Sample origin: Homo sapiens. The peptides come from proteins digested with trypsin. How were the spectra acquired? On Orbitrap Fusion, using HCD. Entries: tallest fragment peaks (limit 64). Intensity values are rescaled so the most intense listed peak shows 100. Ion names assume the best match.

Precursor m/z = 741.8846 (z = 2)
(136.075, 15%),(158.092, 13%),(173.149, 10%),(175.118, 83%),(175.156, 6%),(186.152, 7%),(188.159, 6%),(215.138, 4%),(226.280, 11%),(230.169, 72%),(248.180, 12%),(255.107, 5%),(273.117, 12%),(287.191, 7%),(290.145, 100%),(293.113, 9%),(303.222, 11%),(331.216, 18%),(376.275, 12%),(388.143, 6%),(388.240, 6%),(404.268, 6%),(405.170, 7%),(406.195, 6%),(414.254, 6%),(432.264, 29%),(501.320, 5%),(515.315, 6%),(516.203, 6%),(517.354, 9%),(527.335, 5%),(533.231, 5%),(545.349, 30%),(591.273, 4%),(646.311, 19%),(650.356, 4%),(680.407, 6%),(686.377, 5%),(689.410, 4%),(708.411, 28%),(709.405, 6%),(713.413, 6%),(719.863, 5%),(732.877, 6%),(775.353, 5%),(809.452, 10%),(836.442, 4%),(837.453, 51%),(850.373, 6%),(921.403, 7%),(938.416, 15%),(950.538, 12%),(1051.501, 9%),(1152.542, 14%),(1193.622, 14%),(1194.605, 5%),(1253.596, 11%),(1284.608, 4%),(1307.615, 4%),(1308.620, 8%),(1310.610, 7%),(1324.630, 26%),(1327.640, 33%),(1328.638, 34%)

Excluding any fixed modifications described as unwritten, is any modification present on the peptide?
Modified: yes (a TMT 6/10/11-plex tag on the N-terminus).

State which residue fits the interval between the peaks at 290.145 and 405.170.
A residue mass of 115.027, that of aspartate (D), matches the observed gap of 115.025.

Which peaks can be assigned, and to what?
* 175.12 = y1
* 290.15 = y2
* 405.17 = y3
* 533.23 = y4
* 646.31 = y5
* 775.35 = y6
* 938.42 = y7
* 1051.50 = y8
* 1152.54 = y9
* 331.22 = b1
* 432.26 = b2
* 545.35 = b3
* 708.41 = b4
* 837.45 = b5
* 950.54 = b6
* 1193.62 = b8
* 158.09 = y1-NH3
* 273.12 = y2-NH3
* 388.14 = y3-NH3
* 516.20 = y4-NH3
* 414.25 = b2-H2O
* 527.34 = b3-H2O
* 303.22 = a1
* 404.27 = a2
* 517.35 = a3
* 809.45 = a5
* 732.88 = p-H2O²⁺
* 215.14 = internal-TI
* 293.11 = internal-YE
* 406.20 = internal-IYE
* 136.08 = imm(Y)
* 230.17 = cleaved tag

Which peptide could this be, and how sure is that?
* (tmt)-TTIYEIQDDR (confidence 0.99)